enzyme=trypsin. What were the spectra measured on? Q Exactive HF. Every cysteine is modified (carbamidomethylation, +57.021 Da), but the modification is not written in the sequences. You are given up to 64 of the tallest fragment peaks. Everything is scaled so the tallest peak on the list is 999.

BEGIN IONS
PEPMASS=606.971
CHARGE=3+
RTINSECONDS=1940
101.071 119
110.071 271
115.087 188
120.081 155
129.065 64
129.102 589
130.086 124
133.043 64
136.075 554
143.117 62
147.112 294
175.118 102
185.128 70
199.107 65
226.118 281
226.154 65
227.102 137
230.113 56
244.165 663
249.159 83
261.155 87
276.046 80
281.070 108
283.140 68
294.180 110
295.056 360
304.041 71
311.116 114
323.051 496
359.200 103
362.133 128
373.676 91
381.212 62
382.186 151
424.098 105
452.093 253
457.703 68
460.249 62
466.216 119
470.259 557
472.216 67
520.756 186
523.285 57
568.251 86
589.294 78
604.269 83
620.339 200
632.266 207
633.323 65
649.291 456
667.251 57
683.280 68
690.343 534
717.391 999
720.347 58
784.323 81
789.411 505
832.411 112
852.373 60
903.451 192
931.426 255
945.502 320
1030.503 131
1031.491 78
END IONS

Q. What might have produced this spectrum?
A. KYGADNPQGVVGYPEPK
Match confidence: 0.99
Other candidates: n/a

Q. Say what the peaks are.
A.
  147.112 y1
  244.165 y2
  470.259 y4
  633.323 y5
  690.343 y6
  789.411 y7
  945.502 y9
  649.291 b6
  373.676 b7^2
  931.426 b9
  466.216 b9^2
  129.102 y1-H2O
  130.086 y1-NH3
  226.154 y2-H2O
  632.266 b6-NH3
  457.703 b9-NH3^2
  129.065 GA internal
  199.107 PE-CO internal
  226.118 PQ internal
  227.102 PE internal
  283.140 PQG internal
  101.071 immonium Q
  136.075 immonium Y

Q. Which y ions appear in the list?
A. y1, y2, y4, y5, y6, y7 and y9.

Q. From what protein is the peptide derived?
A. Heterogeneous nuclear ribonucleoprotein R-like (LOC116302305, A0A6P8IKW7, Actinia tenebrosa), residues 572 to 588.

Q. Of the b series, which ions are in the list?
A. b6, b7 and b9.